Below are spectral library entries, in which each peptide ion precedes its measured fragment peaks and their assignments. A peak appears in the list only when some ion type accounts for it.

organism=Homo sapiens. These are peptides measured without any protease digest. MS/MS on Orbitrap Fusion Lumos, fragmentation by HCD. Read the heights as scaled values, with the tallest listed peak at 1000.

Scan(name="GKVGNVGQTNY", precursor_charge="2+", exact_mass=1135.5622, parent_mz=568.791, ms2=[(136.0758, 1000, "immonium Y"), (182.0809, 414, "y1"), (186.1238, 489, "b2"), (279.0980, 199, "y2-NH3"), (285.1927, 143, "b3"), (296.1243, 275, "y2"), (342.2134, 196, "b4"), (421.2302, 131, "b9 2+"), (439.2343, 152, "b5-NH3"), (456.2533, 130, "b5"), (527.3308, 141, "a6"), (538.2998, 256, "b6-NH3"), (555.3261, 337, "b6"), (612.3501, 143, "b7"), (723.3859, 135, "b8-NH3"), (740.4084, 386, "b8"), (823.4504, 206, "b9-H2O"), (841.4540, 392, "b9"), (955.4940, 528, "b10")])
Posterior probability: 99%